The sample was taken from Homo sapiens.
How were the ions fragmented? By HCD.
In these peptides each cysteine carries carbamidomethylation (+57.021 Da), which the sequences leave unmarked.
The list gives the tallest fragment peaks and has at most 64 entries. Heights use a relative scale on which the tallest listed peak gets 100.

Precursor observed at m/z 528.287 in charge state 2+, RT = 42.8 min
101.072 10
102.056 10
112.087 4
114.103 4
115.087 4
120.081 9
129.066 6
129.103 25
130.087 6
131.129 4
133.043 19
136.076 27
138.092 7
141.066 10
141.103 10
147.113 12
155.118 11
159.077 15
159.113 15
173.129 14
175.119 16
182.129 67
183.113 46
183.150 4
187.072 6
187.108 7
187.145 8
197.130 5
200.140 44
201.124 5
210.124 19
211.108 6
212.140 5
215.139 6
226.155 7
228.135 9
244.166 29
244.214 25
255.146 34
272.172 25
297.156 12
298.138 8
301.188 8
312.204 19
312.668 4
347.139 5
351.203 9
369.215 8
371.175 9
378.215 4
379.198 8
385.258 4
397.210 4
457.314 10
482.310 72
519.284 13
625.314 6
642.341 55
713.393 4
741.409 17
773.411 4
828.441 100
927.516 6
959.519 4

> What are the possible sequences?
QVSVCPLPR
Assignment confidence: almost certain
Runners-up: n/a

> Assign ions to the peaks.
m/z 101.072: a1
m/z 112.087: imm(R-NH3)
m/z 133.043: imm(C(cam))
m/z 159.113: int. VS-CO
m/z 175.119: y1
m/z 187.108: int. VS
m/z 200.140: a2
m/z 210.124: b2-H2O
m/z 211.108: b2-NH3
m/z 228.135: b2
m/z 255.146: y2-NH3
m/z 272.172: y2
m/z 297.156: b3-H2O
m/z 298.138: b3-NH3
m/z 347.139: int. SVC
m/z 371.175: int. CPL
m/z 385.258: y3
m/z 397.210: b4-NH3
m/z 482.310: y4
m/z 519.284: prec-H2O^2
m/z 625.314: y5-NH3
m/z 642.341: y5
m/z 741.409: y6
m/z 828.441: y7
m/z 927.516: y8

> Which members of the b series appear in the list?
b2.

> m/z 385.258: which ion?
That's y3 at m/z 385.258, in other words the last 3 residues (LPR), charge 1+.

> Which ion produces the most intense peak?
You are looking at y7 at m/z 828.441, which corresponds to the last 7 residues (SVCPLPR), charge 1+.